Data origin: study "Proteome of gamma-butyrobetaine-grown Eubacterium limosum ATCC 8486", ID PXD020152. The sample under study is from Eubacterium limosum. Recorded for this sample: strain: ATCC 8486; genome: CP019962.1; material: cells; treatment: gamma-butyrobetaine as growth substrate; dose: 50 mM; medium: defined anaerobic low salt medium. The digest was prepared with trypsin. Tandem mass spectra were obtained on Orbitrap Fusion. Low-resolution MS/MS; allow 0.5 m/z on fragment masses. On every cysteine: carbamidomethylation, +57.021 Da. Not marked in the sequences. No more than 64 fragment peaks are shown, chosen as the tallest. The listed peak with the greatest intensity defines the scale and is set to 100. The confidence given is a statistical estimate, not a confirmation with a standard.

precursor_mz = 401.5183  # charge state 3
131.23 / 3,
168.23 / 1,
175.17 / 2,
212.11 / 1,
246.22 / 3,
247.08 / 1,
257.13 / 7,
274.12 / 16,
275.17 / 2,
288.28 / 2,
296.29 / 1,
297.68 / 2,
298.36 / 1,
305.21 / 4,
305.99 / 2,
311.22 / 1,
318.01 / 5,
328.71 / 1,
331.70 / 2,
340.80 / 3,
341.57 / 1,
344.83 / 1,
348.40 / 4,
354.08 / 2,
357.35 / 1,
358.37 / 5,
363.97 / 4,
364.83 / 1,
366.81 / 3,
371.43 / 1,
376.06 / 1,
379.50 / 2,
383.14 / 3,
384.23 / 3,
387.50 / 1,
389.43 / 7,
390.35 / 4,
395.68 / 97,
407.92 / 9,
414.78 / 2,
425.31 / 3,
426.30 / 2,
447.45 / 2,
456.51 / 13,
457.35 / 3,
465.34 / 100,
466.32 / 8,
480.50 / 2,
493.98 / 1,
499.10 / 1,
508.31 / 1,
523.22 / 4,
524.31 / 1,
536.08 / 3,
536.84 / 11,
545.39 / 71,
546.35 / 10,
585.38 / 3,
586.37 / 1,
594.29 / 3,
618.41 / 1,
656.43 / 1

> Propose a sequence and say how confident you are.
LCDGTACHIR, probability 99%

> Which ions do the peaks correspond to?
175.17 -> y1 | 425.31 -> y3 | 585.38 -> y4 | 407.92 -> y7++ | 465.34 -> y8++ | 545.39 -> y9++ | 456.51 -> y8-H2O++ | 246.22 -> a2 | 274.12 -> b2 or b5++ | 395.68 -> parent-H2O+++ | 586.37 -> y4 iso1

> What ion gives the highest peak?
m/z 465.34 is due to y8++, that is, the last 8 residues (DGTACHIR), charge 2+.

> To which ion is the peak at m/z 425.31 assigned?
The m/z 425.31 peak is y3, meaning the last 3 residues (HIR), charge 1+.

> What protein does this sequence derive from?
NAD(P)H-dependent oxidoreductase subunit E (B2M23_16035, A0AAC9W4A6), residues 78 to 87 (other genes whose proteins hold it: 2).